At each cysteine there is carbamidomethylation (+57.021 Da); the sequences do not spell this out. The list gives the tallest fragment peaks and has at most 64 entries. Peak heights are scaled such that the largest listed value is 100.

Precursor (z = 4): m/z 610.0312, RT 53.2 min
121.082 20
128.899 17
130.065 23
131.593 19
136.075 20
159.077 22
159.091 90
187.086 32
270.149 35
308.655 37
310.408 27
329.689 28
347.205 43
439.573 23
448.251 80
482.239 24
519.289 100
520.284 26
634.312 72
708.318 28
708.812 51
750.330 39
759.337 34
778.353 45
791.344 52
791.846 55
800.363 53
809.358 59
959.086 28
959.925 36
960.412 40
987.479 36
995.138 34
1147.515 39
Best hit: GDRLPFTEACHMTTWDATTAR
Certainty: 90%
Alternatives: none found
Chemical formula: C103H157N31O34S2
Precursor error: +0.3 ppm
Share of listed intensity explained: 55%
Backbone bonds with an ion: 9 of 20
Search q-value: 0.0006
Peak labels: 519.289 y5 | 159.091 imm. W | 448.251 y4 | 634.312 y6 | 809.358 b14^2 | 800.363 b14-H2O^2 | 347.205 y3 | 1147.515 b10 | 750.330 b13-NH3^2 | 308.655 y6-H2O^2 | 959.925 b16^2 | 987.479 b9 | 270.149 b5^2 | 708.318 b12^2

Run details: Sample from Lepeophtheirus salmonis. Sample conditions: material: cement (egg string material); time: adult female; extract: SDS-PAGE gel band at 100 kDa. Proteins were digested with trypsin. Instrument: Orbitrap Eclipse, HCD.